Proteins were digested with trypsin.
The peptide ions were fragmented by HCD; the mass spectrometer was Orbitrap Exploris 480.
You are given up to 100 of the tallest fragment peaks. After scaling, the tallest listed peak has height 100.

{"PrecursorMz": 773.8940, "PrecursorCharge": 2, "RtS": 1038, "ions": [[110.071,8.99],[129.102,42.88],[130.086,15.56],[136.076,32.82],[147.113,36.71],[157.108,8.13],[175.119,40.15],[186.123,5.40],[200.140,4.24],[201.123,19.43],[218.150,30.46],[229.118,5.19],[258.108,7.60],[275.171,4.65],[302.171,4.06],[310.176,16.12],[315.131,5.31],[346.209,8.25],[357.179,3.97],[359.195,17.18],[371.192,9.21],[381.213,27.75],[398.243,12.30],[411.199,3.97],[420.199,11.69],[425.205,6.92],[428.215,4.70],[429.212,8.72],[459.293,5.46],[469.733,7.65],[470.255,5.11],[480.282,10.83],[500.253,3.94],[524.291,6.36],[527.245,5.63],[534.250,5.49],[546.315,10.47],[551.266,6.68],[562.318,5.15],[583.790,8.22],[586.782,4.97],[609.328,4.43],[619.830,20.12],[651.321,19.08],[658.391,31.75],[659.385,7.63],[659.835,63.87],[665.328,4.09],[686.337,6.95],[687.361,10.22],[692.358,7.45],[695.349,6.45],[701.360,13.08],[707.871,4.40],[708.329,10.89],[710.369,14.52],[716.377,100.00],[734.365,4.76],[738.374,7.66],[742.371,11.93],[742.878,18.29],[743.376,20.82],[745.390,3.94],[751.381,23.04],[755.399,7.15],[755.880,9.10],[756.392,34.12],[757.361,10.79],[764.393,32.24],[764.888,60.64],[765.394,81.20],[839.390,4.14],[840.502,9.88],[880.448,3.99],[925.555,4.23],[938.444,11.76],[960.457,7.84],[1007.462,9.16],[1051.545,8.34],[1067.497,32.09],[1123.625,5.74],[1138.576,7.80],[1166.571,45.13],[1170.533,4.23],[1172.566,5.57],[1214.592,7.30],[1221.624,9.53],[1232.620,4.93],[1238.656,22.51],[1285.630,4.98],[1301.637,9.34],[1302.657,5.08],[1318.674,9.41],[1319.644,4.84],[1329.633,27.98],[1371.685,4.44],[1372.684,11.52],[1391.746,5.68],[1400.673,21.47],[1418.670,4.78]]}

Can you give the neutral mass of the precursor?
(m/z − 1.00728) × 2 = 1545.773 Da.

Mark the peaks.
y1 +K 147.113; y2 +A 218.150; y3 +Y 381.213; y4 +V 480.282; y5 +E 609.328; y6 +E 738.374; y10 1221.624; y11 +P 1318.674; y11²⁺ 659.835; y12²⁺ +L 716.377; b2 +DL 229.118; b8²⁺ 469.733; b9 +E 1067.497; b9²⁺ 534.250; b10 +V 1166.571; b10²⁺ 583.790; b11 +Y 1329.633; b11²⁺ 665.328; b12 +A 1400.673; y1-H2O 129.102; y1-NH3 130.086; y2-H2O 200.140; y7-H2O²⁺ 425.205; y11-NH3 1301.637; y11-NH3²⁺ 651.321; y12-NH3²⁺ 707.871; a2 201.123; a10 1138.576; a12 1372.684; prec-H2O²⁺ 764.888; imm Y 136.076; prec-H2O²⁺ M+1 765.394

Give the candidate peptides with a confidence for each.
DLPPRTEEEVYAK, very strong